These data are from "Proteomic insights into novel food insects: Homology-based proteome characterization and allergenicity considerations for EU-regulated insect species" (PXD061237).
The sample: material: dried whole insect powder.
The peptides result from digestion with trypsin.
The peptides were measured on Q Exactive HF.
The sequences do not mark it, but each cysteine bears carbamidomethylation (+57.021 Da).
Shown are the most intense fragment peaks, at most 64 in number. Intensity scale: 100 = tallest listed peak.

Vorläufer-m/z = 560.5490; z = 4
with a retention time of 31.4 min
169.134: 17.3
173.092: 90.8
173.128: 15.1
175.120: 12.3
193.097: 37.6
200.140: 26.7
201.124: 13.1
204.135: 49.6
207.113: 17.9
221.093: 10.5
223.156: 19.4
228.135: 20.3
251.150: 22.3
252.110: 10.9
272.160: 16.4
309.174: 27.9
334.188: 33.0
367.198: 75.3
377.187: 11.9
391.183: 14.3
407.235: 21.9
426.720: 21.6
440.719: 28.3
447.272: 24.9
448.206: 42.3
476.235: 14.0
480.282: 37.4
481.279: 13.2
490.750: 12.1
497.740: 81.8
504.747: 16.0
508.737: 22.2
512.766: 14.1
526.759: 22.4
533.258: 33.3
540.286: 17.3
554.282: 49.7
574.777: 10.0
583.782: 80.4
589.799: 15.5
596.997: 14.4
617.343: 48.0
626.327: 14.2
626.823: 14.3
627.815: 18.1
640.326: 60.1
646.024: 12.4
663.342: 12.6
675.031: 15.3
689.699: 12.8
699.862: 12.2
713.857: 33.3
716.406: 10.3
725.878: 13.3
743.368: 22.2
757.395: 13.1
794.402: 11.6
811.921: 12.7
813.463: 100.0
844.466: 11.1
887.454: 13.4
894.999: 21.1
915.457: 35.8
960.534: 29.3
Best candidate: TAVVDRDSAHNLFPVHIYGK, 99%
Modified residues: none; Elemental formula: C101H155N29O29; Theoretical neutral mass: 2238.1546 Da; Precursor mass error: +5.5 ppm; Matched intensity: 59%; Bond coverage: 12 of 19; Precursor neutral mass: 2238.167 Da; Order not shown by the fragments: T1-A2, V4-A9, G19-K20
Labelled peaks:
b2 173.092
int. YG-28 193.097
int. NL-28 200.140
y2 204.135
int. YG 221.093
int. HI-28 223.156
int. NL 228.135
int. HI 251.150
int. HN 252.110
b3 272.160
y5^2+ 309.174
int. PVH 334.188
y3 367.198
y7^2+ 407.235
int. PVHI 447.272
y4 480.282
b10^2+ 526.759
b11-18^2+ 574.777
b11^2+ 583.782
y5 617.343
b12^2+ 640.326
y18^3+ 689.699
b13^2+ 713.857
y6 716.406
b15^2+ 811.921
y7 813.463
a9 887.454
b9 915.457
y8 960.534